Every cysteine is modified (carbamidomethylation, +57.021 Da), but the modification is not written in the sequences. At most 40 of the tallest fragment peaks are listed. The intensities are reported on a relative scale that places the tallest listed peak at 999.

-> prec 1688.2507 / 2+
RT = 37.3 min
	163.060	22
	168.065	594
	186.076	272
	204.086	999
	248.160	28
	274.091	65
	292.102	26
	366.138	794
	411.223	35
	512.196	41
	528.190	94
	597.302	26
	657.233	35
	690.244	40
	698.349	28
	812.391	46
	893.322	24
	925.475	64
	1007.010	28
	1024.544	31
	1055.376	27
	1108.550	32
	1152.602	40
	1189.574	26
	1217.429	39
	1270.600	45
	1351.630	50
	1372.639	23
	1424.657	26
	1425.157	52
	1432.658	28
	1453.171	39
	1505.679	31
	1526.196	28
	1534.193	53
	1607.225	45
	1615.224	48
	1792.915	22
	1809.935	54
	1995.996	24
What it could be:
1) LNDTTLQVLNTWYTK plus an N-glycan near 1566 Da; its composition is open: fairly confident, 90%
Neutral mass: 3374.487 Da
Marked peaks: HexNAc-2H2O oxonium at 168.065 | HexNAc-H2O oxonium at 186.076 | HexNAc oxonium at 204.086 | y_2 at 248.160 | HexHexNAc oxonium at 366.138 | y_3 at 411.223 | HexHexNAcFuc oxonium at 512.196 | Hex2HexNAc oxonium at 528.190 | y_4 at 597.302 | y_5 at 698.349 | y_6 at 812.391 | y_7 at 925.475 | Y1(2+) at 1007.010 | y_8 at 1024.544 | Y2(2+) at 1108.550 | y_9 at 1152.602 | Y3(2+) at 1189.574 | Y4(2+) at 1270.600 | Y5(2+) at 1351.630 | Y0 at 1809.935

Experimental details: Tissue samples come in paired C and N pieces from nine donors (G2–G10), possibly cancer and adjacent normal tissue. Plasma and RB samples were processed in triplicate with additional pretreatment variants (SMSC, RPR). Protein digestion was performed with trypsin. Method used for fragmentation: HCD.